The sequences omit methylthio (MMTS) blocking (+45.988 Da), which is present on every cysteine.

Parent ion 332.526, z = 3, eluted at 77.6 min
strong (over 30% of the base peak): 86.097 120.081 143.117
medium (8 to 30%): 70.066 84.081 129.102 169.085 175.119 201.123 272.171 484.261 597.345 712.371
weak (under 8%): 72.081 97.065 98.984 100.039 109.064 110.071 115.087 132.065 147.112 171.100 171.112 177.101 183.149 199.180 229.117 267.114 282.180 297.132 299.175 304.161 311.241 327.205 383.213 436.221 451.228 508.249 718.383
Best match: GLIDITAHR
Est. probability: 0.99
Backbone bonds with an ion: 6 of 8
Measured neutral mass: 994.556 Da
Fragment ions:
86.097,imm L/I
110.071,imm H
143.117,a2
171.112,b2
175.119,y1
201.123,internal-ID-CO
229.117,internal-ID
299.175,y5²⁺
383.213,y3
484.261,y4
597.345,y5
712.371,y6

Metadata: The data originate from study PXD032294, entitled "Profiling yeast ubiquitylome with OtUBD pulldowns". The sample is from Saccharomyces cerevisiae. Recorded for this sample: material: whole cell lysate, affinity pulldown eluate; medium: YPD; time: mid-exponential phase. The sample was digested using trypsin. Measured on Q Exactive.